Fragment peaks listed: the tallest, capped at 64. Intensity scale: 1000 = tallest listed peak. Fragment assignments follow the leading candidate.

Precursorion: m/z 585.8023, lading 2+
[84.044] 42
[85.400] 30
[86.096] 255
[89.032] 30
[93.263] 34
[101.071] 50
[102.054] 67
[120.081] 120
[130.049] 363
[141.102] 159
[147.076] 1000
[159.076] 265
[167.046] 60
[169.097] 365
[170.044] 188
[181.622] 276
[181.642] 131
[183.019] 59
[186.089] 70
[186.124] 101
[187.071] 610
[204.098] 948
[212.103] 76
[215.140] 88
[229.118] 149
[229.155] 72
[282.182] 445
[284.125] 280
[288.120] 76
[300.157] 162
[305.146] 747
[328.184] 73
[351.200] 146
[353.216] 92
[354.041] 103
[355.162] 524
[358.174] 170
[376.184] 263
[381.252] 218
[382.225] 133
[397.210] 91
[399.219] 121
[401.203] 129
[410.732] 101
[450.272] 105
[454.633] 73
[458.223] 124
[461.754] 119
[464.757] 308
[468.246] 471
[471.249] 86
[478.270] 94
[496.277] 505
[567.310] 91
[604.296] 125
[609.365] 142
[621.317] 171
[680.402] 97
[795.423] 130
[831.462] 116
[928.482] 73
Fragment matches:
147.076	y1
204.098	y2
305.146	y3
376.184	y4
604.296	y6
187.071	b2
284.125	b3
355.162	b4
468.246	b5
567.310	b6
795.423	b8
130.049	y1-NH3
186.089	y2-H2O
288.120	y3-NH3
358.174	y4-H2O
471.249	y5-H2O
159.076	a2
141.102	int AP-CO
169.097	int AP
229.118	int DL
282.182	int PAL
300.157	int DLA
381.252	int PALV
401.203	int DLAT
496.277	int PALVD
609.365	int PALVDL
84.044	immonium Q-NH3
86.096	immonium L/I
101.071	immonium Q
Ranking: {"DAPALVDLATGQ": "99%"}
Molecular formula: C50H83N13O19 | Monoisotopic mass: 1169.5928 Da | Error: -2.4 ppm | Share of listed intensity explained: 72% | Backbone bonds with an ion: 9 of 11 | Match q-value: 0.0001 | Precursor neutral mass: 1169.590 Da | Peptide ends: one end was not made by the enzyme

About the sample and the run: The material is from Arabidopsis thaliana. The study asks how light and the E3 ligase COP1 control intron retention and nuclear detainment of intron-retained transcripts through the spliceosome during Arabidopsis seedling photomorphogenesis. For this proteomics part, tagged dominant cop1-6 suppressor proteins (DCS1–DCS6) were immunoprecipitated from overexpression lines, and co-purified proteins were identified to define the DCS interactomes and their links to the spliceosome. Sample details: genotype: DCS1 overexpression (YFP tag); treatment: immunoprecipitation bait DCS1 (YFP tag). The enzyme used for digestion was trypsin. Acquired on Orbitrap Fusion with HCD.